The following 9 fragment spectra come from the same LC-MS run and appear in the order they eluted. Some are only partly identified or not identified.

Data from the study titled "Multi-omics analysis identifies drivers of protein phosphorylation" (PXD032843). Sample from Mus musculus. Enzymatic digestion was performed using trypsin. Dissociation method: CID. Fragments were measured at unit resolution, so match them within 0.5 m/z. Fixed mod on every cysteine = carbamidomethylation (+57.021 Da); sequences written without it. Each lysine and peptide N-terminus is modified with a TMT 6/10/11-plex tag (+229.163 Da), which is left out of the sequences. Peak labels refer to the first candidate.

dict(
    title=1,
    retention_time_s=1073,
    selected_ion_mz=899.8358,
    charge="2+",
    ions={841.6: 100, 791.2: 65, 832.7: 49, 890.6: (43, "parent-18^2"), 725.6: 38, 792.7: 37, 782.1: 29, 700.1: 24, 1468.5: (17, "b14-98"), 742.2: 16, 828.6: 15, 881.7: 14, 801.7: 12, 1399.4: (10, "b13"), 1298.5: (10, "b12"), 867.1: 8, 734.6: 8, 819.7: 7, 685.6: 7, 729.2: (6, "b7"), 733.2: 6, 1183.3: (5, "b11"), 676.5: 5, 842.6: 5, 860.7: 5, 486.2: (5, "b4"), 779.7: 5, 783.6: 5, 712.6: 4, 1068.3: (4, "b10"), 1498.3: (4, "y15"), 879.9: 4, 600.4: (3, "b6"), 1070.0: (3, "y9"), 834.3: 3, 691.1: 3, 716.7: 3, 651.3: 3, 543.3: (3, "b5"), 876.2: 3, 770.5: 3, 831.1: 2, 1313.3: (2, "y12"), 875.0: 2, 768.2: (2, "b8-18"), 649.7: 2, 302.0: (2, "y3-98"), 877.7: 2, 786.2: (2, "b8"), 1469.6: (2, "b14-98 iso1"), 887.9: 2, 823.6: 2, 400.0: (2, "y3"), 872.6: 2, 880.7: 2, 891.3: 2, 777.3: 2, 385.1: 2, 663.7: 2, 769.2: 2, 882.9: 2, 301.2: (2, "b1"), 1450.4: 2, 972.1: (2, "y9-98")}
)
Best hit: AGGAGGEGS[+79.9663]DDDTS[+79.9663]LT
Confidence: firm, 98%
Could also be: none
Error: +1.4 ppm
Explained intensity: 20%
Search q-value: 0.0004
Residues the ladder does not order: G2-A4, S9-D10, S14-T16

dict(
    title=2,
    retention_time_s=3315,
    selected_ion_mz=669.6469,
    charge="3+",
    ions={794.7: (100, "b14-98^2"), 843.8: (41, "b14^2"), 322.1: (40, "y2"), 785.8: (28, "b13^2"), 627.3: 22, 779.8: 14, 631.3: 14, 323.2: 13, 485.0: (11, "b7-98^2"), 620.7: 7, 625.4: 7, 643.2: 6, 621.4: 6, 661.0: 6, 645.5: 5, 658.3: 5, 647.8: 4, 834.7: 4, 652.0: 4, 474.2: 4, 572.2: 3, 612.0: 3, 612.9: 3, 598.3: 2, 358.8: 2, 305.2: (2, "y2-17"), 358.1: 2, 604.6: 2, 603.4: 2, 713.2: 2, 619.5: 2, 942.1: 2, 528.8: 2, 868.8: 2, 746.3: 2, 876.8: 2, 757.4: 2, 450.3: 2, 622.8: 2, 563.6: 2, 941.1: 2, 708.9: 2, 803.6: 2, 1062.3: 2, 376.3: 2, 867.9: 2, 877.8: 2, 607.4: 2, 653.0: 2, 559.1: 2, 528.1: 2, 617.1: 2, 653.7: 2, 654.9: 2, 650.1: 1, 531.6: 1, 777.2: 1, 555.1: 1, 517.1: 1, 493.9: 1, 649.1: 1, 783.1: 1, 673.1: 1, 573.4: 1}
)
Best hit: SLERPSS[+79.9663]SASMAGDFR
Confidence: fair, 75%
Could also be: SLERPSSS[+79.9663]ASMAGDFR (speculative, 15%); SLERPS[+79.9663]SSASMAGDFR (speculative, 5%)
Too few site-determining ions to place the modification firmly.

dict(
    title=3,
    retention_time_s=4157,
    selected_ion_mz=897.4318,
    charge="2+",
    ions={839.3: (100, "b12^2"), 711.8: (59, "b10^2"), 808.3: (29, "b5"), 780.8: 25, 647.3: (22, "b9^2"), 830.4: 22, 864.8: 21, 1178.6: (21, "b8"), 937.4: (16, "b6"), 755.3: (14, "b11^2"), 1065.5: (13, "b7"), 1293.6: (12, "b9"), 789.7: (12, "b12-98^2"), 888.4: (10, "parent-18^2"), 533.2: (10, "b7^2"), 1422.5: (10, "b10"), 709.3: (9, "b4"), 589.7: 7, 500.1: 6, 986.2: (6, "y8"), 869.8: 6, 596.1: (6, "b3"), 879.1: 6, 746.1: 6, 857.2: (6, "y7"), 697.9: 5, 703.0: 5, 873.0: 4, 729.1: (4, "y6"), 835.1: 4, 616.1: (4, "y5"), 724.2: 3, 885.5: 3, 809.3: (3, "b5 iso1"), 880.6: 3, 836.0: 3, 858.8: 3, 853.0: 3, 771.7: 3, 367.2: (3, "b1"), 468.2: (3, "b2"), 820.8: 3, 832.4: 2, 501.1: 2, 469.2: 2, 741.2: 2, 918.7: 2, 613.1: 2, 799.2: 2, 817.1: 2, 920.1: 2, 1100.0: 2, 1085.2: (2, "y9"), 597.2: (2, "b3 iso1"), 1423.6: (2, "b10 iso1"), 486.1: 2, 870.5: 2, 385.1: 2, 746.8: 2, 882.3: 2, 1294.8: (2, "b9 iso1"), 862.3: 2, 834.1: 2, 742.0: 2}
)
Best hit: HTQLVEQLDESS[+79.9663]V
Confidence: fair, 70%
Could also be: HTQLVEQLDES[+79.9663]SV (speculative, 25%)
Too few site-determining ions to place the modification firmly.

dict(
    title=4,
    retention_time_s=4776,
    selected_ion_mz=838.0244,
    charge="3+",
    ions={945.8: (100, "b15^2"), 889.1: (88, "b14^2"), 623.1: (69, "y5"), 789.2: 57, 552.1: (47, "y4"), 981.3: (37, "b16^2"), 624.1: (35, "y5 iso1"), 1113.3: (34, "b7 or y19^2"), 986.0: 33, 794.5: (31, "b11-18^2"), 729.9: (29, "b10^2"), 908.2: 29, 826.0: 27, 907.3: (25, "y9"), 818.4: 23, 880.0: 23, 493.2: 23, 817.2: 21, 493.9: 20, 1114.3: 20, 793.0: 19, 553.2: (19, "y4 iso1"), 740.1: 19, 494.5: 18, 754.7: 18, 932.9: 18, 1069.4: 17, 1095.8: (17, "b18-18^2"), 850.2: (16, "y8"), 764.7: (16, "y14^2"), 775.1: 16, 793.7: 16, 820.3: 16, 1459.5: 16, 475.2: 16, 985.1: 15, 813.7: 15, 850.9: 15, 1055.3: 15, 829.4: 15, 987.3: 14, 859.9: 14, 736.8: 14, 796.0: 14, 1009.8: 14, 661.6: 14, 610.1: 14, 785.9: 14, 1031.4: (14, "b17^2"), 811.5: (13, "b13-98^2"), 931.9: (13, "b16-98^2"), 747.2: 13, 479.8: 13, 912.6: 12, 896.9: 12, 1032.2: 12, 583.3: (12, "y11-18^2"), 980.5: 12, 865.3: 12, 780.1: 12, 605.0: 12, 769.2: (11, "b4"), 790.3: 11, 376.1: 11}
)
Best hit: GWS[+79.9663]ESEQSEEFGGGIATM[+15.9949]ER
Confidence: fair, 70%
Could also be: GWSES[+79.9663]EQSEEFGGGIATM[+15.9949]ER (speculative, 15%)
Too few site-determining ions to place the modification firmly.

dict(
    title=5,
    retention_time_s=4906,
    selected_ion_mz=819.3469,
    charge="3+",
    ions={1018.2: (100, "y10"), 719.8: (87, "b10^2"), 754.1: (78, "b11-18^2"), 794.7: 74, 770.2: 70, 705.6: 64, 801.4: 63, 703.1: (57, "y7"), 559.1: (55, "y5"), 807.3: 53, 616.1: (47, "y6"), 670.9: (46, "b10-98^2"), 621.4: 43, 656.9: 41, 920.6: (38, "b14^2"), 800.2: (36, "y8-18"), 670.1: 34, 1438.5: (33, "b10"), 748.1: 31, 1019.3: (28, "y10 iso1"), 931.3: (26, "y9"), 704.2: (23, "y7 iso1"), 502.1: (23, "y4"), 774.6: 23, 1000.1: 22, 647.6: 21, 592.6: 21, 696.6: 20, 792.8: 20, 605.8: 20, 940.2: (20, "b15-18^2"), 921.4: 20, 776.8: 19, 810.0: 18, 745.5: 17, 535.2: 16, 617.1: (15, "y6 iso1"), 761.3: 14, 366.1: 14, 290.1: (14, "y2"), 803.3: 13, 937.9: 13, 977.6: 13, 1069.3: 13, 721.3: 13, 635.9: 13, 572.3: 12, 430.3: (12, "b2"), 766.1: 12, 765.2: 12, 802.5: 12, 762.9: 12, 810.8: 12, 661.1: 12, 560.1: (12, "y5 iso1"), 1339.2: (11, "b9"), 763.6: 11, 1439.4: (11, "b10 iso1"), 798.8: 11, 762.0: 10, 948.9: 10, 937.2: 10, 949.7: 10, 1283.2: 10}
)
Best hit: TVS[+79.9663]QQS[+79.9663]FDGVSLDSGGPDDR
Confidence: fair, 75%
Could also be: T[+79.9663]VSQQS[+79.9663]FDGVSLDSGGPDDR (speculative, 15%); T[+79.9663]VS[+79.9663]QQSFDGVSLDSGGPDDR (speculative, 10%)
Too few site-determining ions to place the modification firmly.

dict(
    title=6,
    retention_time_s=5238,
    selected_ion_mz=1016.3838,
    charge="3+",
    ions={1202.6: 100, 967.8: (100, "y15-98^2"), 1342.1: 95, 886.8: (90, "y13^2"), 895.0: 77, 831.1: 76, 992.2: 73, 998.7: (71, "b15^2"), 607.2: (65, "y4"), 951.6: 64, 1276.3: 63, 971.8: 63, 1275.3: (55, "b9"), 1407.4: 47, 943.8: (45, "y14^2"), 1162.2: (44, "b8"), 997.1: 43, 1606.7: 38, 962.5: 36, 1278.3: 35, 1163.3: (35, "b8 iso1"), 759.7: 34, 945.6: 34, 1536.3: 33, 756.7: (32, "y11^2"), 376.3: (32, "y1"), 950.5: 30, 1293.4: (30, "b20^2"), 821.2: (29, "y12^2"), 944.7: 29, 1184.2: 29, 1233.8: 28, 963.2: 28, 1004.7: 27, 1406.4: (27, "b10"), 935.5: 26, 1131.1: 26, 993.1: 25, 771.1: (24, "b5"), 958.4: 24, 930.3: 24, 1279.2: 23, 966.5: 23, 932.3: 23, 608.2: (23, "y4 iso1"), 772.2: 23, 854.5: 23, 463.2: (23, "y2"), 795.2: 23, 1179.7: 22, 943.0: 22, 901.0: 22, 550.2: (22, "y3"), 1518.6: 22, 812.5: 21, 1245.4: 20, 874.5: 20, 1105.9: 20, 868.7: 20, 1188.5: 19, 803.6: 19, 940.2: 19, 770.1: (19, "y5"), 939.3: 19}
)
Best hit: DS[+79.9663]GSDEDFLMEDDDDS[+79.9663]DYGSSK
Confidence: tentative, 45%
Could also be: DSGS[+79.9663]DEDFLMEDDDDS[+79.9663]DYGSSK (tentative, 45%)
Too few site-determining ions to place the modification firmly.

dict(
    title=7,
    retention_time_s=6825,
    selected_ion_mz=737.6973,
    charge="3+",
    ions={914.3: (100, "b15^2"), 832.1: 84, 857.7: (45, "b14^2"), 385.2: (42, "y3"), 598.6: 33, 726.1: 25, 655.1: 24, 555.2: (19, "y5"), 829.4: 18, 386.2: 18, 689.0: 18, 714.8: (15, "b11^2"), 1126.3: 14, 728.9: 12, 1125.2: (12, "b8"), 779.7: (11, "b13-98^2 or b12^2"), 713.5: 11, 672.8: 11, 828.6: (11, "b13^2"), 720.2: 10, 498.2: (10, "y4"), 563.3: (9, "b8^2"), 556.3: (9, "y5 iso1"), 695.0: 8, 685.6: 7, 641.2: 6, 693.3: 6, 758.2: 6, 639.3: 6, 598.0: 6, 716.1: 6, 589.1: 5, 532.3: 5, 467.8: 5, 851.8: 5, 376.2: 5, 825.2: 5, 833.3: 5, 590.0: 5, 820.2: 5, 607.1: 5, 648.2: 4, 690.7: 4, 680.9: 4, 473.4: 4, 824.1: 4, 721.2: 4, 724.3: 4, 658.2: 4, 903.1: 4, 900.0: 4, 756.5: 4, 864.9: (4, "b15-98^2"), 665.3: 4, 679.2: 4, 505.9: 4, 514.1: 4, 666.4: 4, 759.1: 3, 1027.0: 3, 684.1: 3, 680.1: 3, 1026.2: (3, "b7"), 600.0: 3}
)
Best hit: SAQDLS[+79.9663]DVSTDEVGIPLR
Confidence: tentative, 40%
Could also be: S[+79.9663]AQDLSDVSTDEVGIPLR (speculative, 35%); SAQDLSDVS[+79.9663]TDEVGIPLR (speculative, 10%)
Too few site-determining ions to place the modification firmly.

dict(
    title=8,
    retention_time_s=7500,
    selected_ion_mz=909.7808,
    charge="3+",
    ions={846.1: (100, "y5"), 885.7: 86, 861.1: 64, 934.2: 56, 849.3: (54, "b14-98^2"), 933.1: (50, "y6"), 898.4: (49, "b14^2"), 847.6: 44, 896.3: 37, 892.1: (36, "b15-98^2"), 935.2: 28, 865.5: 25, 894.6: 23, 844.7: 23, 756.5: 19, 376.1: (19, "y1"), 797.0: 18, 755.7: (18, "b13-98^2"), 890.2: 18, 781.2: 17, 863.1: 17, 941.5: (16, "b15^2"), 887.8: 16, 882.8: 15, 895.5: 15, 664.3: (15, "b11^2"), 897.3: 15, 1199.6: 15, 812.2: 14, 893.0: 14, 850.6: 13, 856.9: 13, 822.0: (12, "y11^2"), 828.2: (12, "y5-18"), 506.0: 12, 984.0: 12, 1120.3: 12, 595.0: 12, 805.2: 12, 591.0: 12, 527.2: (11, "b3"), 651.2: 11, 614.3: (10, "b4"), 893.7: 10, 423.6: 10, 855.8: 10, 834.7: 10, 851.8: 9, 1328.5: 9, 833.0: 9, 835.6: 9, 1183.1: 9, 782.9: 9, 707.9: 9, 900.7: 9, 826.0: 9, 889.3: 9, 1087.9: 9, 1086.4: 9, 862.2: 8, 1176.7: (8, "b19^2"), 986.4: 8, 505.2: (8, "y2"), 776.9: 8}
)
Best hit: LLASPDASTLENS[+79.9663]WSPDEEK
Confidence: fair, 70%
Could also be: LLASPDAS[+79.9663]TLENSWSPDEEK (speculative, 10%); LLASPDASTLENSWS[+79.9663]PDEEK (speculative, 5%); LLASPDAST[+79.9663]LENSWSPDEEK (speculative, 5%)
Too few site-determining ions to place the modification firmly.

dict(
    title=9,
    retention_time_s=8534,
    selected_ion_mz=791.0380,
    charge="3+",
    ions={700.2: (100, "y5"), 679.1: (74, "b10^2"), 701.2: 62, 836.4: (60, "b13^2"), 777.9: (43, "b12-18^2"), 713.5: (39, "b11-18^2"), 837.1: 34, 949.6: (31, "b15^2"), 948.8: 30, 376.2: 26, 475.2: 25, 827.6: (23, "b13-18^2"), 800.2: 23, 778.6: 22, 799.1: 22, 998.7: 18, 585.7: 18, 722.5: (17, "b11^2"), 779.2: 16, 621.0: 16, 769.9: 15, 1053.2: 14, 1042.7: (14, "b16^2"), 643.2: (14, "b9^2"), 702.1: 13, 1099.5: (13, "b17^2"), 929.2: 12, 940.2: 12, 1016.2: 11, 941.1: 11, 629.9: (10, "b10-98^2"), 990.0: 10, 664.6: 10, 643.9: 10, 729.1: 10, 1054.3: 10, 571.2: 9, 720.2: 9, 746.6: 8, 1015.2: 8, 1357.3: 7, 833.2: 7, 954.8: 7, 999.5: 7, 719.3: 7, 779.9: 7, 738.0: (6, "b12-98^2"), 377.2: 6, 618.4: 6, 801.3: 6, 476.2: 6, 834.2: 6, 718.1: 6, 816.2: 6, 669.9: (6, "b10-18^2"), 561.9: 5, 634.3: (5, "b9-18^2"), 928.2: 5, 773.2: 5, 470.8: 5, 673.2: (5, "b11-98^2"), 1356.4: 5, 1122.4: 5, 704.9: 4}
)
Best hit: LEVTS[+79.9663]DSEDASEVPEWLR
Confidence: tentative, 45%
Could also be: LEVTSDS[+79.9663]EDASEVPEWLR (speculative, 25%); LEVT[+79.9663]SDSEDASEVPEWLR (speculative, 20%)
Too few site-determining ions to place the modification firmly.